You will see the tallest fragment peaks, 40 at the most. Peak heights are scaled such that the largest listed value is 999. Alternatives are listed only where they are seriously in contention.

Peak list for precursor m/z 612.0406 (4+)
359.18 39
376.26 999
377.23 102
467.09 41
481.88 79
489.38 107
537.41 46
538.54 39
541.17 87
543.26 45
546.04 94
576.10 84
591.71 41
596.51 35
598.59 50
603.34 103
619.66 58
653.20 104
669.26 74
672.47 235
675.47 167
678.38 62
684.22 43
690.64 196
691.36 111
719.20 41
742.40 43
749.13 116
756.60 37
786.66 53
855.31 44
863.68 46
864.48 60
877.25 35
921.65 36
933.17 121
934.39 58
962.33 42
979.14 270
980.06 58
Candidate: DLQDAENFFQFQGDADDLK[+229.1629]
Assignment confidence: 0.99
Lower-ranked matches: n/a
Molecular formula: C105[13C]4H158N25[15N]O38; Monoisotopic mass: 2444.1335 Da; Explained intensity: 49%; Cleavages seen: 9 of 18; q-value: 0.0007; Neutral mass: 2444.133 Da; Order not shown by the fragments: D1-A5, N7-F8, Q10-F11, G13-D16
Fragment assignments: y1 at 376.26, y1 isotope at 377.23, y7 2+ at 481.88, y2 at 489.38, b9 2+ at 541.17, b5 at 543.26, y8 2+ at 546.04, b6 at 672.47, b11 2+ at 678.38, b12 2+ at 742.40, b16 2+ at 921.65, b8 at 933.17

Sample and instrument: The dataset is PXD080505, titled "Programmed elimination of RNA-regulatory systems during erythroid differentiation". Species listed for the study: Homo sapiens and Mus musculus. The study asks how the CTLH (GID) ubiquitin ligase complex, directed by YPEL5, eliminates RNA-regulatory proteins during late erythropoiesis. These runs are the 12 basic reversed-phase fractions of one TMT-multiplexed proteomics experiment on sorted blood reticulocytes, apparently comparing mice deficient in UBE2H or MAEA (CTLH pathway components) with controls. Sorted reticulocytes lysed in urea, reduced/alkylated, chloroform-methanol precipitated, Trypsin/LysC digested, TMT labeled, pooled, basic pH reversed-phase fractionated (12 fractions), nanoLC on Accucore C18, Orbitrap Lumos/Ascend with FAIMS in SPS-MS3 mode. Sample conditions: material: sorted blood reticulocytes; method: TMT multiplexed, SPS-MS3 with FAIMS; fraction: BPRP fraction 06. Proteins were digested with trypsin. Ion dissociation was performed by CID. Fragment m/z values are accurate only to about 0.5.